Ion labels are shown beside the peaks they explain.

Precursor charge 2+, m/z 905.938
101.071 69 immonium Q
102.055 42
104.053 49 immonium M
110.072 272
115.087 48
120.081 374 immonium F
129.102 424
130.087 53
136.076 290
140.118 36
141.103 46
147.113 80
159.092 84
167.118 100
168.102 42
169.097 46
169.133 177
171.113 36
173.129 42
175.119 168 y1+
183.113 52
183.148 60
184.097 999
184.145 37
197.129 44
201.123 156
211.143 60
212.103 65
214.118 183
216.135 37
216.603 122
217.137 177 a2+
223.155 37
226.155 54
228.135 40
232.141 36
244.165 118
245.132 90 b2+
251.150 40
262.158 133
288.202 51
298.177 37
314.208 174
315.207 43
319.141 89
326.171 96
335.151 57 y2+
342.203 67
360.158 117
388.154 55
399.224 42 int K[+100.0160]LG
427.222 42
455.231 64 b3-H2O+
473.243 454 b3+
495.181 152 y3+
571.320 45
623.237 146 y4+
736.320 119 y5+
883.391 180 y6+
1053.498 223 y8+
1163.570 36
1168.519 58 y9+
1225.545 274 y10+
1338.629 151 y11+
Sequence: IMK[+100.0160]LGDGLFLQC[+57.0215]C[+57.0215]R
Confidence: very likely
Modifications: succinylation on K3, carbamidomethylation on C12 and carbamidomethylation on C13
Molecular formula: C77H127N21O23S3
Matched intensity: 37%
Bond coverage: 11 of 13
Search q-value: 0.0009
Neutral mass: 1809.861 Da
Peptide ends: one end was not made by the enzyme

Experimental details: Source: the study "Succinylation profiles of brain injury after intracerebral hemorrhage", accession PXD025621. Sample: Mus musculus. Sample conditions: strain: C57BL/6; material: brain tissue; treatment: sham (saline injection); time: 3 days after surgery; extract: succinyllysine-enriched peptides. Peptides were generated by digestion with trypsin. Note that the data were acquired on Q Exactive HF with HCD fragmentation.